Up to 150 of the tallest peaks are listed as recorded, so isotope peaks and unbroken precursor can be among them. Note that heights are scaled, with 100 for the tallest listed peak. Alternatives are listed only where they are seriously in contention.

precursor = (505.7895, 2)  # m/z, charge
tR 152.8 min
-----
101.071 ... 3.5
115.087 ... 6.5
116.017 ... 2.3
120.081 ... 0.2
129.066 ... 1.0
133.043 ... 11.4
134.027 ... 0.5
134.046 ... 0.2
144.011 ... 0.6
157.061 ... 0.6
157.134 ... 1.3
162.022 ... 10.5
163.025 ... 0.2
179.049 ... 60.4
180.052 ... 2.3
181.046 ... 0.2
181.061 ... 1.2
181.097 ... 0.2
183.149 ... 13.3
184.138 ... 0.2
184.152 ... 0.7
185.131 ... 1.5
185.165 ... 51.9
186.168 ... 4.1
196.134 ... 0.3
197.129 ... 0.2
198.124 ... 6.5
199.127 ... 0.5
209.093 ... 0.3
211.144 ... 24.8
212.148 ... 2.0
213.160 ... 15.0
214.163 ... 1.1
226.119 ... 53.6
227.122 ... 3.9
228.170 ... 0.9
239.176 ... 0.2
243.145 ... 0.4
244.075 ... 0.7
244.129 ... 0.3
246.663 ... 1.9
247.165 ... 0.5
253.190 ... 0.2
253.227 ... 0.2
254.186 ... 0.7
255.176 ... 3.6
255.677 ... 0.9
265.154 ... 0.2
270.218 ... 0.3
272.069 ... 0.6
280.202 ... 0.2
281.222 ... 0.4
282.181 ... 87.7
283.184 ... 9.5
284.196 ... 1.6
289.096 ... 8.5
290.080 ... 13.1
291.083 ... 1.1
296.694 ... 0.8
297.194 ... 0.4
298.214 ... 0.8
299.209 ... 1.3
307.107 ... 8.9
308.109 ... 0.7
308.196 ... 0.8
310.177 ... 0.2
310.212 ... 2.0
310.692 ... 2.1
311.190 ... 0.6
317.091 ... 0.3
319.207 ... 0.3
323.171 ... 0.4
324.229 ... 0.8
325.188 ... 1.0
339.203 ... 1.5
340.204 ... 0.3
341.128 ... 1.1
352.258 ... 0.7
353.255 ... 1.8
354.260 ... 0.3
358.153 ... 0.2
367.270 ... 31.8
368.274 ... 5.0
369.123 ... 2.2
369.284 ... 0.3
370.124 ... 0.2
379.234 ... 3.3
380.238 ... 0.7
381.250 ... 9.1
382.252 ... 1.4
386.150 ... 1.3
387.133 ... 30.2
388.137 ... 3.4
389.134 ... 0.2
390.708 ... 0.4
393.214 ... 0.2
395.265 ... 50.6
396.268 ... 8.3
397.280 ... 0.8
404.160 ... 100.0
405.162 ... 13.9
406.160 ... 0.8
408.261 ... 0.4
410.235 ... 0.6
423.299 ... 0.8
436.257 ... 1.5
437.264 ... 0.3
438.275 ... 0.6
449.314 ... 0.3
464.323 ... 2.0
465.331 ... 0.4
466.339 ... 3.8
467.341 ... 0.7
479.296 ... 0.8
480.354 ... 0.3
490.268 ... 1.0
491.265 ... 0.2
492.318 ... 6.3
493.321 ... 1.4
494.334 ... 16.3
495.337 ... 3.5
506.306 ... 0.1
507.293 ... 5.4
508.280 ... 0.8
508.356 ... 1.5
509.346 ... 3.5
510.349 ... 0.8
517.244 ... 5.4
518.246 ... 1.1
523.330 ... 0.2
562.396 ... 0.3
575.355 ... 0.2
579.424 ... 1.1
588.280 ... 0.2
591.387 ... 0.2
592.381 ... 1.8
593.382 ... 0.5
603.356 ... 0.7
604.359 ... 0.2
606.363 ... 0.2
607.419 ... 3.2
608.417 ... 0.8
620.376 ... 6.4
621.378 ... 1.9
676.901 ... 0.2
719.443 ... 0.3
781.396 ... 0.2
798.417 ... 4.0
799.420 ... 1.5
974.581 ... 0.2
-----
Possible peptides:
- VIPLAIPQC[Carbamidomethyl] - very high
Molecular formula: C46H79N11O12S | Error: +1.4 ppm | Intensity explained: 83% | Protein match: Alcohol dehydrogenase 1A (ADH1A, P07327) | Protein positions: 90-98 | Species: Homo sapiens
Assignments:
y3+: 404.160
int PLA: 282.181
y1+: 179.049
int PQ: 226.119
a2+: 185.165
int IPLA: 395.265
y3-NH3+: 387.133
int IP: 211.144
b5+: 494.334
b2+: 213.160
y3+ isotope: 405.162
int IP-CO: 183.149
y2-NH3+: 290.080
immonium C(cam): 133.043
int PLA isotope: 283.184
y2+: 307.107
y2-H2O+: 289.096
int IPLA isotope: 396.268
int PQ-CO: 198.124
int PLAIPQ: 620.376
int PLAIP: 492.318
y4+: 517.244
a2+ isotope: 186.168
y7+: 798.417
int PQ isotope: 227.122
a5+: 466.339
immonium Q: 101.071
b5+ isotope: 495.337
y3-NH3+ isotope: 388.137
b6+: 607.419
y1+ isotope: 180.052
b3+: 310.212
int IP isotope: 212.148
int PLAIPQ isotope: 621.378
int IPQ: 339.203
y7+ isotope: 799.420
int PLAIP isotope: 493.321
y3-H2O+: 386.150
b2+ isotope: 214.163
y2-NH3+ isotope: 291.083
a6+: 579.424
y4+ isotope: 518.246
b4+: 423.299
int IPL: 324.229
b6+ isotope: 608.417
int LAI: 298.214
y2+ isotope: 308.109
int IP-CO isotope: 184.152
a5+ isotope: 467.341
int PQ-CO isotope: 199.127
int IPQ isotope: 340.204
immonium C(cam) isotope: 134.046
y7-NH3+: 781.396
y5+: 588.280

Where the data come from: Organism(s): Homo sapiens. Conditions of this sample: method: Q Exactive, LC-MS/MS. Fragmentation by HCD.